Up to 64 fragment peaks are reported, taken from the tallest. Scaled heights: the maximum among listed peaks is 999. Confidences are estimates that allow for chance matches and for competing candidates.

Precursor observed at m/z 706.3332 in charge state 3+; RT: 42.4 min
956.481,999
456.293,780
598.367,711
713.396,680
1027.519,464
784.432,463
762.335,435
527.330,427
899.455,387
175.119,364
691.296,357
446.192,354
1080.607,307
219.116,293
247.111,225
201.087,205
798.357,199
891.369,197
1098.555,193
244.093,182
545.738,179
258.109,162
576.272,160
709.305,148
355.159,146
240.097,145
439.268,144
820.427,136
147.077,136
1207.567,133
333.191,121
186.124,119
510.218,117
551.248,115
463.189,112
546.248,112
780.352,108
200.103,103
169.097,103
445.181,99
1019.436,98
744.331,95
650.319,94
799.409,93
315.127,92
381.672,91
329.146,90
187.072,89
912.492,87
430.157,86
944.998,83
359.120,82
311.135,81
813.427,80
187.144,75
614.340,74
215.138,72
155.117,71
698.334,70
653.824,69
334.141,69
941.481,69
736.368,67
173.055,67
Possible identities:
- M[Oxidation]VSELDAEQAAGDADAAPALR	99%
Modifications: oxidation on M1; Molecular formula: C86H141N25O35S; Calculated mass: 2115.9743 Da; Explained intensity: 72%; Bonds covered: 17 of 20; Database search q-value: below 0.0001; Protein: Leucine-binding protein domain-containing protein (FRAAL5631, Q0RE48); Position in protein: 308-328; Species: Frankia alni; Residues the ladder does not order: M1-V2, P18-L20
Annotation:
  169.097 int AP
  173.055 int GD
  175.119 y1
  187.072 int DA
  200.103 int QA
  201.087 int AE
  219.116 a2
  240.097 int EQ-H2O
  244.093 int AGD
  247.111 b2
  258.109 int EQ
  311.135 int AEQ-H2O
  329.146 int AEQ
  334.141 b3
  355.159 int DAAP
  359.120 int GDAD
  439.268 y4-NH3
  456.293 y4
  463.189 b4
  527.330 y5
  576.272 b5
  598.367 y6
  691.296 b6
  698.334 b7-CH4SO
  713.396 y7
  744.331 b7-H2O
  762.335 b7
  784.432 y8
  891.369 b8
  899.455 y9
  956.481 y10
  1019.436 b9
  1027.519 y11
  1098.555 y12

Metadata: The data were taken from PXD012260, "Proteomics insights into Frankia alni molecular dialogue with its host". Organism: Frankia alni ACN14a. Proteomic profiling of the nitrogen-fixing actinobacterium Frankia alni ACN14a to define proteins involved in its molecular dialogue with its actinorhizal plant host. Experimental condition: strain: ACN14a. Proteins were cut into peptides with trypsin. Which instrument? Q Exactive.